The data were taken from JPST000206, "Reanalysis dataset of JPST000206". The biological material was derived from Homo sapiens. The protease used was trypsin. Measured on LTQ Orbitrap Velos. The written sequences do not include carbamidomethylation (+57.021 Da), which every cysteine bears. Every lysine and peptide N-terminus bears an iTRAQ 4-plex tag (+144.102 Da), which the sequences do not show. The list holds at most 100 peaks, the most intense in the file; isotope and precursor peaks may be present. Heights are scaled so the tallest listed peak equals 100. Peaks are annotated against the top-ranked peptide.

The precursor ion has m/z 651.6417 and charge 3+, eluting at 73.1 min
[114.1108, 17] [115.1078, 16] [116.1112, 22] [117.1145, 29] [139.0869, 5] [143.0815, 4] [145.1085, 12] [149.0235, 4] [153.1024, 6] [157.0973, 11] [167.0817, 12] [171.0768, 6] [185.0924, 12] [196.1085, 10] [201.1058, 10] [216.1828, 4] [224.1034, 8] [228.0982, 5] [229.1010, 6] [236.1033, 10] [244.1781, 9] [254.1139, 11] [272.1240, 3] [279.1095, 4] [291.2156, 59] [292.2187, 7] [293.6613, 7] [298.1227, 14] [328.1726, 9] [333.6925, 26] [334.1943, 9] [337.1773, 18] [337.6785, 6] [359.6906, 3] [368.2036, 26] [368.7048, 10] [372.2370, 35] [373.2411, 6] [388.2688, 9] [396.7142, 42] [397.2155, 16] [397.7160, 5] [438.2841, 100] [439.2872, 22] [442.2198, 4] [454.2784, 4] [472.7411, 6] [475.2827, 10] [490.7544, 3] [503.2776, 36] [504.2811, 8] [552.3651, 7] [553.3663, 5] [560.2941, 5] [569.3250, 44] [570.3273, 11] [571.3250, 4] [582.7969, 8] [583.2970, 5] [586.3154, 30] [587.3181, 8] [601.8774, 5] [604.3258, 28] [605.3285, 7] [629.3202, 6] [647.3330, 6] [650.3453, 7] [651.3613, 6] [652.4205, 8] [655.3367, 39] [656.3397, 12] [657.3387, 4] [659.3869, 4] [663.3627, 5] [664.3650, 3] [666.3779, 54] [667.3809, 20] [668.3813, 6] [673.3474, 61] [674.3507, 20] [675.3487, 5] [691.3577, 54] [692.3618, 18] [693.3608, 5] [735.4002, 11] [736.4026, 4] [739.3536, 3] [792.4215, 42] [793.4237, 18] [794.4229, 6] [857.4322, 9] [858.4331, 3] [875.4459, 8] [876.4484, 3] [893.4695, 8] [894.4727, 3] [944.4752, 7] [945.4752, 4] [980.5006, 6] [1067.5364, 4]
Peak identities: 291.2156 (y1 +K); 438.2841 (y2 +F); 569.3250 (y3 +M); 666.3779 (y4 +P); 333.6925 (y4++); 244.1781 (b1 +V); 372.2370 (b2 +Q); 503.2776 (b3 +M); 604.3258 (b4 +T); 691.3577 (b5 +S); 875.4459 (b7 +PS); 735.4002 (y5-H3PO4); 368.2036 (y5-H3PO4++); 792.4215 (y6-H3PO4); 396.7142 (y6-H3PO4++); 893.4695 (y7-H3PO4); 980.5006 (y8-H3PO4); 490.7544 (y8-H3PO4++); 1067.5364 (y9-H3PO4); 582.7969 (y10-H3PO4++); 586.3154 (b4-H2O); 673.3474 (b5-H2O); 857.4322 (b7-H2O); 216.1828 (a1); 475.2827 (a3); 663.3627 (a5); 157.0973 (int(SP-CO)); 167.0817 (int(SP-H2O)); 185.0924 (int(SP)); 201.1058 (int(PM-CO)); 229.1010 (int(PM)); 254.1139 (int(SPS-H2O)); 272.1240 (int(SPS)); 145.1085 (whole tag); 114.1108 (tag reporter); 115.1078 (tag reporter); 116.1112 (tag reporter); 117.1145 (tag reporter); 292.2187 (y1 isotope); 334.1943 (y4++ isotope); 368.7048 (y5-H3PO4++ isotope); 373.2411 (b2 isotope); 397.2155 (y6-H3PO4++ isotope); 397.7160 (y6-H3PO4++ 2nd isotope); 439.2872 (y2 isotope); 504.2811 (b3 isotope); 570.3273 (y3 isotope); 583.2970 (y10-H3PO4++ isotope); 587.3181 (b4-H2O isotope); 605.3285 (b4 isotope); 664.3650 (a5 isotope); 667.3809 (y4 isotope); 668.3813 (y4 2nd isotope); 674.3507 (b5-H2O isotope); 675.3487 (b5-H2O 2nd isotope); 692.3618 (b5 isotope); 693.3608 (b5 2nd isotope); 736.4026 (y5-H3PO4 isotope); 793.4237 (y6-H3PO4 isotope); 794.4229 (y6-H3PO4 2nd isotope); 858.4331 (b7-H2O isotope); 876.4484 (b7 isotope); 894.4727 (y7-H3PO4 isotope)
Assignment: VQMTSPSSTGS(ph)PMFK (99%)
Explained intensity: 80%
Cleavages seen: 10 of 14
Taxon: Homo sapiens
Residues whose order the peaks leave open: P6-S7, S8-S11